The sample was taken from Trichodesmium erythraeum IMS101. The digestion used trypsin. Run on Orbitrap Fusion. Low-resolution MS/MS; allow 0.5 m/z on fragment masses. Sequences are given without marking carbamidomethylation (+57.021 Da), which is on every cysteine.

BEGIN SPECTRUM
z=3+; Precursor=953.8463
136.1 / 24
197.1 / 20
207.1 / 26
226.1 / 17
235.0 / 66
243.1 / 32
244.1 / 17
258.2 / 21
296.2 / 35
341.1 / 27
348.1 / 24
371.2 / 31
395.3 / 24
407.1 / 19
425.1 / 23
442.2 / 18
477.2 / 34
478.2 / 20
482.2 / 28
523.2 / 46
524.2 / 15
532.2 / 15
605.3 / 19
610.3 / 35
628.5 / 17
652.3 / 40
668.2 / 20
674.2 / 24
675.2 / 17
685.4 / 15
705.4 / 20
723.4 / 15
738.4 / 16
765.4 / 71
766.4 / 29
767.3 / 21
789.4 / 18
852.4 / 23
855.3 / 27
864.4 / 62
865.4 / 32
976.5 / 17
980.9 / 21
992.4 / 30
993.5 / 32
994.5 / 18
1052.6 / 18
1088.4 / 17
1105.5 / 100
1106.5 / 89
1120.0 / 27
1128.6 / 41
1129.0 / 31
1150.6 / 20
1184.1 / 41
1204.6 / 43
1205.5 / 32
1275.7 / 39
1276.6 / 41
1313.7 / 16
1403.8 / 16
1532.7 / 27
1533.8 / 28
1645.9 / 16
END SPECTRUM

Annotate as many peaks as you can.
395.3: y3 +GYR | 523.2: y4 +Q | 652.3: y5 +E | 765.4: y6 +L | 864.4: y7 +V | 992.4: y8 +Q | 1105.5: y9 +L | 1204.6: y10 +V | 1275.7: y11 +A | 1403.8: y12 +Q | 1532.7: y13 +E | 1645.9: y14 +I | 980.9: y17++ +ADK | 1128.6: y20++ +PVV | 235.0: b2 +YA | 348.1: b3 +L | 477.2: b4 +E | 605.3: b5 +Q | 1088.4: y9-NH3 | 207.1: a2 | 524.2: y4 isotope | 766.4: y6 isotope | 865.4: y7 isotope | 1106.5: y9 isotope | 1205.5: y10 isotope | 1533.8: y13 isotope

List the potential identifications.
YALEQPVVADKIEQAVLQVLEQGYR
Confidence in the match: 99%
Other candidates: none close

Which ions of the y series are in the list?
y3, y4, y5, y6, y7, y8, y9, y10, y11, y12, y13, y14, y17 and y20.

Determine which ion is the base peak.
The ion observed at m/z 1105.5 is y9. It represents the last 9 residues (LQVLEQGYR), charge 1+.